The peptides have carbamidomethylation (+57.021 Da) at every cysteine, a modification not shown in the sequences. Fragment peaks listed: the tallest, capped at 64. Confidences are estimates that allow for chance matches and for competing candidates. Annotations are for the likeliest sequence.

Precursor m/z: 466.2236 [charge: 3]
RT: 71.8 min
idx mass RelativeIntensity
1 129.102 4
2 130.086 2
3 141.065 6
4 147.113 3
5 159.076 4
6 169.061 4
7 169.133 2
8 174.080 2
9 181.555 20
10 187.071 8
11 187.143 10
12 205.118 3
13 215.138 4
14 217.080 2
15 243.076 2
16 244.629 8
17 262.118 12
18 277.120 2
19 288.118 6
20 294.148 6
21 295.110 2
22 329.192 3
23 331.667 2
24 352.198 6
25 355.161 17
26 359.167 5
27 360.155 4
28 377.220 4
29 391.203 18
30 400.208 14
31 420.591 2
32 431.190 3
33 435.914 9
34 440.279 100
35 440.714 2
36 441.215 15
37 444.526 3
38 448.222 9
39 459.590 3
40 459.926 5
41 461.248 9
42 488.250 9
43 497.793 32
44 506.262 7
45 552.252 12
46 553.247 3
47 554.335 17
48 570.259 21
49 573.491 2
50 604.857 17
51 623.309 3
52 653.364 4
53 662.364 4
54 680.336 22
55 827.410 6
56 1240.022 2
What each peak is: 147.113 is y_1 +K; 294.148 is y_2 +M[Oxidation]; 441.215 is y_3 +F; 570.259 is y_4 +E; 359.167 is y_5^2+ +F; 215.138 is b_2 +TL; 352.198 is b_3 +H; 623.309 is b_6 +VGD; 680.336 is b_7 +G; 827.410 is b_8 +F; 129.102 is y_1-18; 130.086 is y_1-17; 277.120 is y_2-17; 377.220 is y_3-64; 506.262 is y_4-64; 552.252 is y_4-18; 331.667 is b_7-18^2+; 187.143 is a_2
Proposed peptide: TLHVGDGFEFM[Oxidation]K
Probability correct: 0.99
Other candidates: n/a
Calculated mass: 1395.6493 Da
Error: -0.2 ppm
Protein: Spermidine synthase (Srm, Q64674)
Residues: 150-161
Species: Mus musculus
Measured neutral mass: 1395.649 Da
Termini: one end was not made by the enzyme
Order not shown by the fragments: T1-L2, V4-D6

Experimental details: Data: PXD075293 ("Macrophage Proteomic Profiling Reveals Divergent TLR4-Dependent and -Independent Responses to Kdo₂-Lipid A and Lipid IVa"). Species: Mus musculus. Proteins were subjected to digestion with trypsin. How were the spectra acquired? On LTQ Orbitrap Elite, using HCD.